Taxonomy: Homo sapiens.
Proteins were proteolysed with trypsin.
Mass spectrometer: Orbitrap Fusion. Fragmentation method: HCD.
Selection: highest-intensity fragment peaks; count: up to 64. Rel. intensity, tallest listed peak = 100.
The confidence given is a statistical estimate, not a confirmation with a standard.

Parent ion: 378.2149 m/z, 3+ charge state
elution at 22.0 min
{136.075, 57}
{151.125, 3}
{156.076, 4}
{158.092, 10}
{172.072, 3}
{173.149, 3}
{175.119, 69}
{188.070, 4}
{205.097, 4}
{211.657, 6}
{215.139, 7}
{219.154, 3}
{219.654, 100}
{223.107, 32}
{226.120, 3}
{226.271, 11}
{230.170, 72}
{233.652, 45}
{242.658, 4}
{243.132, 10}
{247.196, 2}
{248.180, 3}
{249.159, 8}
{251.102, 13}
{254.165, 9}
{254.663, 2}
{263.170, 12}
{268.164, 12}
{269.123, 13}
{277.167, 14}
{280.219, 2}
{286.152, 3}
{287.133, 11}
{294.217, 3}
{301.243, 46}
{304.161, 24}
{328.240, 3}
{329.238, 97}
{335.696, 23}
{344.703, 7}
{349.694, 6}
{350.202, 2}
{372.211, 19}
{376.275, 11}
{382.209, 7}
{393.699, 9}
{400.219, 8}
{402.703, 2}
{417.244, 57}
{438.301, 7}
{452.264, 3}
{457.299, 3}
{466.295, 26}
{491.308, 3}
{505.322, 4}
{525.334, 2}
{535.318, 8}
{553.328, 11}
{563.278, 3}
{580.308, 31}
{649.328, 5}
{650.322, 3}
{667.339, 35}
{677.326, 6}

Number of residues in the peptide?
Residue count: 7.

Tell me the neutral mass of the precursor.
Neutral mass: 1131.623 Da; formula: (m/z − 1.00728) × 3.

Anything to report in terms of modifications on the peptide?
Yes, as follows: a TMT 6/10/11-plex tag on the N-terminus.

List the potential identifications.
{"(tmt)-VHSYLER": "99%"}

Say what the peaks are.
immonium Y 136.075 | y1-NH3 158.092 | y1 175.119 | int(LE-CO) 215.139 | int(SY-CO) 223.107 | whole tag 230.170 | b2²⁺ 233.652 | int(LE) 243.132 | int(SY) 251.102 | b3-H2O²⁺ 268.164 | b3²⁺ 277.167 | y2-H2O 286.152 | y2-NH3 287.133 | a1 301.243 | y2 304.161 | b1 329.238 | b4-H2O²⁺ 349.694 | precursor-H2O³⁺ 372.211 | y6-H2O²⁺ 393.699 | y3-NH3 400.219 | y6²⁺ 402.703 | y3 417.244 | a2 438.301 | b2 466.295 | a3 525.334 | b3-H2O 535.318 | b3 553.328 | y4-NH3 563.278 | y4 580.308 | y5-H2O 649.328 | y5 667.339

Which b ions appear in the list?
b1, b2 and b3.